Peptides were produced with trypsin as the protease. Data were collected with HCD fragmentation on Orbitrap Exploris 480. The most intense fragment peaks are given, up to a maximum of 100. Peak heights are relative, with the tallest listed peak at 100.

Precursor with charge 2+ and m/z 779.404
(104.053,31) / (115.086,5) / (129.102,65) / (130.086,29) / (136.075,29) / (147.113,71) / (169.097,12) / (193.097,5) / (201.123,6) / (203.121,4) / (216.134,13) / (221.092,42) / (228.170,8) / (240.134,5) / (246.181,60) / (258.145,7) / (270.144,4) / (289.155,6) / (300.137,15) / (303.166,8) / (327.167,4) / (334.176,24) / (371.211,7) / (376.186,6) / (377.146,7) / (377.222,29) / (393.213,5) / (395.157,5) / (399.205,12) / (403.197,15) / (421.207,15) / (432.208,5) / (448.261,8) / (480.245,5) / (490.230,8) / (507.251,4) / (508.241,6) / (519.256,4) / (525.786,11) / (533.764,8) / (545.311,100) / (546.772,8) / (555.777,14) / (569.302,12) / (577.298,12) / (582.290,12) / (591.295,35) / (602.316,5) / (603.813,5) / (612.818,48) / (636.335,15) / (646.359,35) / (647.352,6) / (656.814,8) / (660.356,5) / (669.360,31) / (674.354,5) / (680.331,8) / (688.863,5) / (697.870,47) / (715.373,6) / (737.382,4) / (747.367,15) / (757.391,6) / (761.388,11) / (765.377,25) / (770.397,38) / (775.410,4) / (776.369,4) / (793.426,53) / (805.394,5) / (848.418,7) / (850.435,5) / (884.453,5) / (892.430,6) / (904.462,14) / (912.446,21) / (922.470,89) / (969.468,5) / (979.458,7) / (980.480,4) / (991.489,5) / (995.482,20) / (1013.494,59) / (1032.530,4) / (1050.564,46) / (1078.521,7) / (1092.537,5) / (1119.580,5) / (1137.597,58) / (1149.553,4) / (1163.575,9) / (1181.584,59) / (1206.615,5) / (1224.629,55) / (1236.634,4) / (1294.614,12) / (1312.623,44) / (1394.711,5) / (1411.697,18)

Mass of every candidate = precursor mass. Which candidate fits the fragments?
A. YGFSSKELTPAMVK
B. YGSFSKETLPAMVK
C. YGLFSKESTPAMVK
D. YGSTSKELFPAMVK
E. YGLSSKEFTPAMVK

Option E.

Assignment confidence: firm, 99%
Annotated peaks: 104.053 (Imm-M), 129.102 (y1-H2O), 130.086 (y1-NH3), 136.075 (Imm-Y), 147.113 (y1), 169.097 (internal PA), 193.097 (a2), 201.123 (internal LS), 216.134 (internal SK), 221.092 (b2), 228.170 (y2-H2O), 240.134 (internal KE-H2O), 246.181 (y2), 258.145 (internal KE), 270.144 (internal TPA), 300.137 (internal PAM), 303.166 (internal SSK), 334.176 (b3), 377.222 (y3), 393.213 (a4), 399.205 (internal PAMV), 403.197 (b4-H2O), 421.207 (b4), 432.208 (internal SSKE), 448.261 (y4), 480.245 (a5), 490.230 (b5-H2O), 507.251 (b9^2+), 508.241 (b5), 525.786 (y9^2+), 545.311 (y5), 546.772 (b10-H2O^2+), 555.777 (b10^2+), 569.302 (y10^2+), 582.290 (b11-H2O^2+), 591.295 (b11^2+), 603.813 (y11-H2O^2+), 612.818 (y11^2+), 636.335 (b6), 646.359 (y6), 656.814 (b12^2+), 660.356 (y12-H2O^2+), 669.360 (y12^2+), 688.863 (y13-H2O^2+), 697.870 (y13^2+), 737.382 (a7), 747.367 (b7-H2O), 765.377 (b7), 770.397 (precursor-H2O^2+), 775.410 (y7-H2O), 793.426 (y7), 884.453 (a8), 904.462 (y8-H2O), 912.446 (b8), 922.470 (y8), 995.482 (b9-H2O), 1013.494 (b9), 1050.564 (y9), 1092.537 (b10-H2O), 1119.580 (y10-H2O), 1137.597 (y10), 1163.575 (b11-H2O), 1181.584 (b11), 1206.615 (y11-H2O), 1224.629 (y11), 1294.614 (b12-H2O), 1312.623 (b12), 1411.697 (b13)